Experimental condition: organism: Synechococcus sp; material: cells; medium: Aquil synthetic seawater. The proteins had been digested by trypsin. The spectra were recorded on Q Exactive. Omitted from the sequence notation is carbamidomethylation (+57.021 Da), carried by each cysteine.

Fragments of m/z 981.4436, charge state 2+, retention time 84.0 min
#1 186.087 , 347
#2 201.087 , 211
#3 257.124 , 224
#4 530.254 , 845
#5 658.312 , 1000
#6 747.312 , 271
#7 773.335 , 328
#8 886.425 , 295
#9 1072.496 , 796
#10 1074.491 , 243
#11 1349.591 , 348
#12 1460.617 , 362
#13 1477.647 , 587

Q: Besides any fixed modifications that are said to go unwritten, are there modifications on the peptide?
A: Negative.

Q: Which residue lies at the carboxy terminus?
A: R = arginine.

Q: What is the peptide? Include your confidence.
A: GQAEVQNYADIDGAPEER (0.99)

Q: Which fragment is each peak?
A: [(530.254, "y4"), (658.312, "y6"), (773.335, "y7"), (886.425, "y8"), (1349.591, "y12"), (1477.647, "y13"), (186.087, "b2"), (257.124, "b3"), (1460.617, "y13-NH3"), (201.087, "internal AE")]

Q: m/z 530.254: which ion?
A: The ion at m/z 530.254 is y4, corresponding to the last 4 residues (PEER), charge 1+.

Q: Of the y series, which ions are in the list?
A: y4, y6, y7, y8, y12 and y13.